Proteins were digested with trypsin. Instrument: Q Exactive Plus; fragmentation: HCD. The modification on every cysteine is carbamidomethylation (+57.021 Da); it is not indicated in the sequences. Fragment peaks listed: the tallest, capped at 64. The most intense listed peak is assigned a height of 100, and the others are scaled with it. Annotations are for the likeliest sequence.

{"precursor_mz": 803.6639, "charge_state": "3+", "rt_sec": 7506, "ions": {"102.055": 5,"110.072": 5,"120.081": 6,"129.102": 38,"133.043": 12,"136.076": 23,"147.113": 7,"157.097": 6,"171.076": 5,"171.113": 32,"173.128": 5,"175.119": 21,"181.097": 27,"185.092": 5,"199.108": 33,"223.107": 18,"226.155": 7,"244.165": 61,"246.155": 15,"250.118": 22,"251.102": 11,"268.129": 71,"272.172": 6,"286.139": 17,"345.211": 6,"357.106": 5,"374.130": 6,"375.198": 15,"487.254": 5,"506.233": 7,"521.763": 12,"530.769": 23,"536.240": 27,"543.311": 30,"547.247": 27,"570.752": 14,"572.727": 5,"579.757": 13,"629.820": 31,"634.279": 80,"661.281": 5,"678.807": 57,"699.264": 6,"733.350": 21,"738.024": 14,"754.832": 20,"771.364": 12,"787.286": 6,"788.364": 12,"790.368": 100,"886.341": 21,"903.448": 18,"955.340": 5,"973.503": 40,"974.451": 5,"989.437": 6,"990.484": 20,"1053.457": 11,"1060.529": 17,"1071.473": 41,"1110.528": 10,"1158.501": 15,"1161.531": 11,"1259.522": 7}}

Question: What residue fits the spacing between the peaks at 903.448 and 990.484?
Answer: It works out to 87.036, which fits serine (S) (residue mass 87.032).

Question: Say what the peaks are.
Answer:
  175.119 y1 +R
  246.155 y2 +A
  375.198 y3 +E
  547.247 y5 +GD
  634.279 y6 +S
  733.350 y7 +V
  790.368 y8 +G
  903.448 y9 +L
  990.484 y10 +S
  506.233 b4
  787.286 b7 +S(ph)GG
  886.341 b8 +V
  572.727 b11(2+) +SNG
  788.364 b8-H3PO4
  989.437 b10-H3PO4
  374.130 internal-SNGD
  102.055 imm(E)
  133.043 imm(C(cam))
  136.076 imm(Y)

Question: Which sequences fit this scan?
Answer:
- ARYDS(ph)GGVSNGDCSLGVSGDEAR, probability 0.99

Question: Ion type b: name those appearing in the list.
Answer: b4, b7, b8 and b11.